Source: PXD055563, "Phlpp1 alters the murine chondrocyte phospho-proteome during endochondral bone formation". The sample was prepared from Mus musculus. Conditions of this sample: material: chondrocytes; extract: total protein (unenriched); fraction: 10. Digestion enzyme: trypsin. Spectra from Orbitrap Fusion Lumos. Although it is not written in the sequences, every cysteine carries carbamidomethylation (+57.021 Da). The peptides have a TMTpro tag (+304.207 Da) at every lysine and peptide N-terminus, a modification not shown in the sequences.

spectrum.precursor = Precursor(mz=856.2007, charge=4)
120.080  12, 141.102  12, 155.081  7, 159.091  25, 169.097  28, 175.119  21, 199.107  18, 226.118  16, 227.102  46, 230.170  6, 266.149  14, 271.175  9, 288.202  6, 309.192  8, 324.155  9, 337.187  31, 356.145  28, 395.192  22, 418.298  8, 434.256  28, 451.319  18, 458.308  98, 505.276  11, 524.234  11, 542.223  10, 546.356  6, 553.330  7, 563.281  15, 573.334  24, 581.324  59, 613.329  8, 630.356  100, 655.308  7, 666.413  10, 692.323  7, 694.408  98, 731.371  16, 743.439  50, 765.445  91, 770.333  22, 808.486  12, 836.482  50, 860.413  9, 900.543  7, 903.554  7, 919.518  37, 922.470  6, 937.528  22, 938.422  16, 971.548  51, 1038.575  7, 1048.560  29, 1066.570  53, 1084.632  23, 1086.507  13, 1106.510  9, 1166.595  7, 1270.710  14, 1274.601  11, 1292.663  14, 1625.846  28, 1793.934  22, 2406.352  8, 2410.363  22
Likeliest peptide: EFLAATEPEPAPAPAPEEWLDILGN[Deamidated]GLLR (0.99)
Modifications: deamidation on N25; Molecular formula: C151[13C]7H242N34[15N]2O48; Backbone bonds with an ion: 19 of 28; Protein match: Peptidyl-prolyl cis-trans isomerase FKBP8 (Fkbp8, O35465); Organism: Mus musculus
Ion assignments: 120.08 F immonium; 141.10 int(PA-CO); 159.09 W immonium; 169.10 int(PA); 175.12 y1+; 199.11 int(EP-CO); 227.10 int(EP); 266.15 int(PAP); 271.18 y2-NH3+; 288.20 y2+; 324.16 int(PEP); 337.19 int(PAPA); 356.15 int(EPE); 395.19 int(PEPA); 434.26 b1+; 458.31 y4+; 505.28 int(PAPAPA); 524.23 int(PAPEE); 542.22 int(PEEW); 553.33 a2+; 563.28 int(PEPAPA); 573.33 y5+; 581.32 b2+; 613.33 y6-NH3+; 630.36 y6+; 655.31 int(PEEWL); 666.41 a3+; 694.41 b3+; 743.44 y7+; 765.45 b4+; 770.33 int(PEEWLD); 808.49 a5+; 836.48 b5+; 919.52 b6-H2O+; 937.53 b6+; 971.55 y9+; 1038.58 a7+; 1048.56 b7-H2O+; 1066.57 b7+; 1084.63 y10+; 1270.71 y11+; 1292.66 b9+; 1625.85 y14+; 1793.93 y16+